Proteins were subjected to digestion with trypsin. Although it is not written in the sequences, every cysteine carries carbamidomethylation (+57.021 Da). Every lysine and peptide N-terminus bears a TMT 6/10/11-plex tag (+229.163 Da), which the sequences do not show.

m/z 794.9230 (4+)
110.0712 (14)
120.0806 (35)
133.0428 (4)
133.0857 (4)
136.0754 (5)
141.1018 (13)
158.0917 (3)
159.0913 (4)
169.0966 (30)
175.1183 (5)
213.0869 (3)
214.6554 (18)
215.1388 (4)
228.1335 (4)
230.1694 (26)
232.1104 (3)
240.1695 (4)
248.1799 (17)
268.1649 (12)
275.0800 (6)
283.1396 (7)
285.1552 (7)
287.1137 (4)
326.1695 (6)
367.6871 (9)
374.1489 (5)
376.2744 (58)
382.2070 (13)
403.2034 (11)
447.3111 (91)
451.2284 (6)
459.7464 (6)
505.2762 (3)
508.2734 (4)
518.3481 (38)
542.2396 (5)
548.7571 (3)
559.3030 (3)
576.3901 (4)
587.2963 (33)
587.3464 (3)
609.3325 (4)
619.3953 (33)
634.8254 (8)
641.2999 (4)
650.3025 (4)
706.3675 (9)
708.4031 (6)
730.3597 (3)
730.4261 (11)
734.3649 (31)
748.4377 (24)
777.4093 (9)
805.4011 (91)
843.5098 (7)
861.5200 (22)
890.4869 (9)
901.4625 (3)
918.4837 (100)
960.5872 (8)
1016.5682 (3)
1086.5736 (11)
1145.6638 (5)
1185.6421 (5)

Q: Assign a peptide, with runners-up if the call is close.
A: ENNFALPAVNCVGTDSINAVLETAAK
Estimated probability: 0.99

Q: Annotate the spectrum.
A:
376.2744: y1
447.3111: y2
518.3481: y3
619.3953: y4
748.4377: y5
861.5200: y6
960.5872: y7
1145.6638: y9
587.2963: b3
734.3649: b4
805.4011: b5
918.4837: b6
1086.5736: b8
1185.6421: b9
730.4261: y5-H2O
843.5098: y6-H2O
901.4625: b6-NH3
559.3030: a3
706.3675: a4
777.4093: a5
890.4869: a6
141.1018: PA-CO internal
169.0966: PA internal
228.1335: IN internal
268.1649: PAV internal
275.0800: NC internal
285.1552: AVN internal
374.1489: VNC internal
382.2070: PAVN internal
542.2396: PAVNC internal
120.0806: immonium F
133.0428: immonium C(cam)
230.1694: tag ion

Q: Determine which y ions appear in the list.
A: y1, y2, y3, y4, y5, y6, y7 and y9.